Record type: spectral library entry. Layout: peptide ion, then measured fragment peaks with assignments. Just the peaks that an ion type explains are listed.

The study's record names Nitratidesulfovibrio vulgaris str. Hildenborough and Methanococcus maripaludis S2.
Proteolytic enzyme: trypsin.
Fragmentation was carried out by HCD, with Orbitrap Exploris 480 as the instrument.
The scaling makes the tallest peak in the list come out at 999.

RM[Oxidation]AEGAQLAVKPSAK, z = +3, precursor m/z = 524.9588
[101.071,343] "imm(Q)"
[102.055,68] "imm(E)"
[129.066,112] "GA internal"
[129.103,867] "y1-H2O"
[129.114,77] "a1"
[130.087,150] "y1-NH3"
[147.113,248] "y1"
[228.171,82] "VK internal"
[242.152,73] "QL internal"
[281.127,87] "b5(2+)"
[316.646,244] "b6(2+)"
[350.724,194] "y7(2+)"
[380.675,136] "b7(2+)"
[384.225,183] "y4-H2O"
[385.212,77] "y4-NH3"
[402.236,907] "y4"
[407.266,144] "y8(2+)"
[437.218,106] "b8(2+)"
[462.783,132] "y9-NH3(2+)"
[504.226,123] "b4"
[518.953,72] "prec-H2O(3+)"
[519.282,207] "prec-NH3(3+)"
[530.330,335] "y5"
[561.250,645] "b5"
[604.293,162] "a6"
[629.400,519] "y6"
[632.283,815] "b6"
[700.438,869] "y7"
[732.346,110] "a7"
[760.342,999] "b7"
[813.526,389] "y8"
[873.424,161] "b8"
[944.470,172] "b9"
[1043.532,134] "b10"
Estimated probability: 99%

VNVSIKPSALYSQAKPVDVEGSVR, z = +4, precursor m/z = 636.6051
[136.076,435] "imm(Y)"
[173.129,64] "SI-CO internal"
[175.120,150] "y1"
[186.124,185] "a2"
[197.093,136] "b2-NH3"
[200.140,118] "AK internal"
[201.124,63] "SI internal"
[214.120,632] "b2"
[216.099,69] "SQ internal"
[287.136,78] "SQA internal"
[313.189,82] "b3"
[418.243,314] "y4"
[479.256,147] "y9(2+)"
[543.305,102] "y10(2+)"
[547.285,273] "y5"
[578.822,69] "y11(2+)"
[634.340,114] "y12-NH3(2+)"
[646.355,158] "y6"
[686.368,326] "y13(2+)"
[744.410,164] "y21(3+)"
[761.387,139] "y7"
[767.901,229] "y14(2+)"
[777.434,231] "y22(3+)"
[815.454,194] "y23(3+)"
[879.500,64] "b9-NH3"
[896.525,113] "b9"
[949.528,96] "b18(2+)"
[952.004,727] "y18(2+)"
[957.504,999] "y9"
[992.580,62] "b10-NH3"
[1009.611,105] "b10"
[1016.049,83] "y19(2+)"
[1085.601,89] "y10"
[1156.628,74] "y11"
Estimated probability: 99%

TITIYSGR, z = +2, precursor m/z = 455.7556
[112.088,13] "imm(R-NH3)"
[136.076,135] "imm(Y)"
[158.093,21] "y1-NH3"
[175.120,70] "y1"
[187.145,877] "a2"
[197.129,20] "b2-H2O"
[215.140,197] "b2"
[298.178,50] "b3-H2O"
[302.146,25] "y3-NH3"
[316.189,39] "b3"
[319.174,43] "y3"
[396.227,14] "y7-H2O(2+)"
[446.754,51] "prec-H2O(2+)"
[465.214,30] "y4-NH3"
[482.238,320] "y4"
[595.322,162] "y5"
[678.362,28] "y6-H2O"
[679.347,15] "y6-NH3"
[696.371,999] "y6"
Estimated probability: 99%